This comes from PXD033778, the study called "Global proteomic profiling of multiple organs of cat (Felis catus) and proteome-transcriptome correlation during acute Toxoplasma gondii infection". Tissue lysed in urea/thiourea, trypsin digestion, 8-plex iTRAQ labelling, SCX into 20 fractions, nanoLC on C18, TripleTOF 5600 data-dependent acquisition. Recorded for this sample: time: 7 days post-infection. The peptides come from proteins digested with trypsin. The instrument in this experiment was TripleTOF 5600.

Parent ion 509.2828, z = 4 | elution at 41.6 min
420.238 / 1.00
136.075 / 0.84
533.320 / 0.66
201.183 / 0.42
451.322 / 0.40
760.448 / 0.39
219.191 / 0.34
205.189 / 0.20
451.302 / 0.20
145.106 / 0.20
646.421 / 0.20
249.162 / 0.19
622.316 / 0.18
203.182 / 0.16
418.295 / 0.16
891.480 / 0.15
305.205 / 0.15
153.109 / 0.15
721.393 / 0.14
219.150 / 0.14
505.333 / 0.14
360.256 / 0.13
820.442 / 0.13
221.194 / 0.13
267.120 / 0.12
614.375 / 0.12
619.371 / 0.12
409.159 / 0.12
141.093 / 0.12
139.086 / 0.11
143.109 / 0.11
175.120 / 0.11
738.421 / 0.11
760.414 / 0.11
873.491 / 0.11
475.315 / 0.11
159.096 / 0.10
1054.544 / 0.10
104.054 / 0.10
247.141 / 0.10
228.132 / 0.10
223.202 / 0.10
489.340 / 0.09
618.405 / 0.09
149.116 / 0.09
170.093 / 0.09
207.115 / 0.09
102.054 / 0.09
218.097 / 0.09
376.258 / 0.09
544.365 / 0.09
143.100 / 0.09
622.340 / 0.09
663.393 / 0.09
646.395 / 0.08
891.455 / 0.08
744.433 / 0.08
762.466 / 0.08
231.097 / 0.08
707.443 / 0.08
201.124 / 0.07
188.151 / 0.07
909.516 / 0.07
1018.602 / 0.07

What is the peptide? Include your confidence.
1) (itraq8)-DLLNMYIETEGK(itraq8): 90%

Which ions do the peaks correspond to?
[(420.238, "b1"), (136.075, "imm(Y)"), (533.320, "b2"), (451.322, "y1"), (760.448, "b4"), (891.480, "b5"), (721.393, "y4-NH3"), (505.333, "a2"), (619.371, "y3-H2O"), (738.421, "y4"), (873.491, "b5-H2O"), (1054.544, "b6"), (104.054, "imm(M)"), (228.132, "internal LN"), (618.405, "a3"), (102.054, "imm(E)"), (646.395, "b3"), (231.097, "internal ET")]

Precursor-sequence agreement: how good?
We calculate m/z 509.2814, so the error is +2.8 ppm.

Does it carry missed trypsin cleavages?
No, none.

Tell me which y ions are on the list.
y1 and y4.

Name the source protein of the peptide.
Heat shock protein 105 kDa (HSPA4L, A0ABI7YCK3), residues 631 to 642.